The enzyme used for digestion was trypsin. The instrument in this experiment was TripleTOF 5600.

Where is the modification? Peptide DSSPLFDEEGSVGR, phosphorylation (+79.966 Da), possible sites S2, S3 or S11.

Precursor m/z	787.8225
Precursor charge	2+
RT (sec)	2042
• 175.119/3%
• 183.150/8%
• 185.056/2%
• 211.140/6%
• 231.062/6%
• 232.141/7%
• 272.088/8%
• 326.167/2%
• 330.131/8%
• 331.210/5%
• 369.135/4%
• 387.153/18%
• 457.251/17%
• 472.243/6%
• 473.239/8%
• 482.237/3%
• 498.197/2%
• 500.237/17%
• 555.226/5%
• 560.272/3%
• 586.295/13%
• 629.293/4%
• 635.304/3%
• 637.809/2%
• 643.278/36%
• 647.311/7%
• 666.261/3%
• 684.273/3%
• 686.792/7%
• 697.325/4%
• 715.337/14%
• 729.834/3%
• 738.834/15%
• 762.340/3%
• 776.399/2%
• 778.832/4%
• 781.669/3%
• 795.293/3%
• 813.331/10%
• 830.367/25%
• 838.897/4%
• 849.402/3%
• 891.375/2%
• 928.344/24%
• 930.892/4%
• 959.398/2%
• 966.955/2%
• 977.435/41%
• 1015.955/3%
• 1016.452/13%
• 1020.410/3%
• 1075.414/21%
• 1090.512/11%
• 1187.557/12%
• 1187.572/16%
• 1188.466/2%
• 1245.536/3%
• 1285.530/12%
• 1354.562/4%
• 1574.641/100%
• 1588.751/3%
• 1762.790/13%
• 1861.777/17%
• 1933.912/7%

It is on S11, making the peptide DSSPLFDEEGS(+79.97)VGR. Ion(s) y11++ at 643.278, y8 at 928.344 and y9 at 1075.414: match for S11, no match for S3. Putting the modification on S11 matches y11++ at 643.278, y8 at 928.344 and y9 at 1075.414; putting it on S2 does not.

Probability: 0.99
Identified fragments:
m/z 175.119: y1
m/z 185.056: b2-H2O
m/z 232.141: y2
m/z 272.088: b3-H2O
m/z 331.210: y3
m/z 387.153: b4
m/z 457.251: y5-H3PO4
m/z 472.243: a5
m/z 473.239: int PLFD
m/z 500.237: b5
m/z 555.226: y5
m/z 586.295: y6-H3PO4
m/z 629.293: b6-H2O
m/z 637.809: y12-H3PO4++
m/z 643.278: y11++
m/z 647.311: b6
m/z 666.261: y6-H2O
m/z 684.273: y6
m/z 686.792: y12++
m/z 715.337: y7-H3PO4
m/z 738.834: p-H3PO4++
m/z 762.340: b7
m/z 830.367: y8-H3PO4
m/z 891.375: b8
m/z 928.344: y8
m/z 977.435: y9-H3PO4
m/z 1020.410: b9
m/z 1075.414: y9
m/z 1090.512: y10-H3PO4
m/z 1187.572: y11-H3PO4
m/z 1245.536: b12-H3PO4
m/z 1354.562: y12-H2O
m/z 1574.641: p